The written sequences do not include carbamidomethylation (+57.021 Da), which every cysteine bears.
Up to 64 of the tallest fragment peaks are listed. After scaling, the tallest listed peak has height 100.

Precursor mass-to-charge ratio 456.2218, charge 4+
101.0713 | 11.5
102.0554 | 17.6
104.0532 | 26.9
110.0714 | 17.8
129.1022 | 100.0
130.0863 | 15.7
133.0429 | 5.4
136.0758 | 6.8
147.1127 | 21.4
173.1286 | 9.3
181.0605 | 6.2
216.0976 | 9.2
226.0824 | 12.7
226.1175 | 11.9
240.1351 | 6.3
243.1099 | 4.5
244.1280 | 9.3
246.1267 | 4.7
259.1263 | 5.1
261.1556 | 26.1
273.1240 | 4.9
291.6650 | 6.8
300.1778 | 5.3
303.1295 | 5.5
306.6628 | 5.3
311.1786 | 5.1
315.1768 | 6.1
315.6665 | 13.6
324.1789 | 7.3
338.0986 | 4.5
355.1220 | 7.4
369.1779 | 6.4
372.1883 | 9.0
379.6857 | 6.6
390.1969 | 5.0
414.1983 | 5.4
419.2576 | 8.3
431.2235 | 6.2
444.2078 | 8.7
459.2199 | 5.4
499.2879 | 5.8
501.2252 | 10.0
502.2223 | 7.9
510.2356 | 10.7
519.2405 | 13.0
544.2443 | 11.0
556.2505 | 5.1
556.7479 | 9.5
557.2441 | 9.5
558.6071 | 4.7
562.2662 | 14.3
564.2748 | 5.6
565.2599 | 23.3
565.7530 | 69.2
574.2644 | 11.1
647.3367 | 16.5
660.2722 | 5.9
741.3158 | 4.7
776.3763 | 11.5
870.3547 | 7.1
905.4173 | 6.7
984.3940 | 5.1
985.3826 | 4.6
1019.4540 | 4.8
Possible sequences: {"MKTNSLQNEEKEENK": "99%"}
Mods: none
Monoisotopic mass: 1820.8574 Da
Intensity explained: 66%
Cleavages seen: 11 of 14
Taxon: Homo sapiens
Measured neutral mass: 1820.858 Da
Order not shown by the fragments: K2-S5
Peaks accounted for: 147.1127 y1; 261.1556 y2; 390.1969 y3; 519.2405 y4; 647.3367 y5; 776.3763 y6; 905.4173 y7; 1019.4540 y8; 510.2356 y8++; 574.2644 y9++; 564.2748 y14+++; 562.2662 b5; 129.1022 y1-H2O; 130.0863 y1-NH3; 244.1280 y2-NH3; 372.1883 y3-H2O; 501.2252 y4-H2O; 379.6857 y6-H2O++; 444.2078 y7-H2O++; 565.2599 y9-H2O++; 565.7530 y9-NH3++; 273.1240 b5-NH3++; 216.0976 internal TN; 243.1099 internal QN; 303.1295 internal TNS; 431.2235 internal KTNS; 101.0713 imm(Q); 102.0554 imm(E); 104.0532 imm(M)

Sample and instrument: The material is from Homo sapiens. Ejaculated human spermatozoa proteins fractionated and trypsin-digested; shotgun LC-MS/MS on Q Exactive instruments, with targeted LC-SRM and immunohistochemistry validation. Recorded for this sample: material: ejaculated spermatozoa. Proteolytic enzyme: trypsin. Fragmentation method: HCD.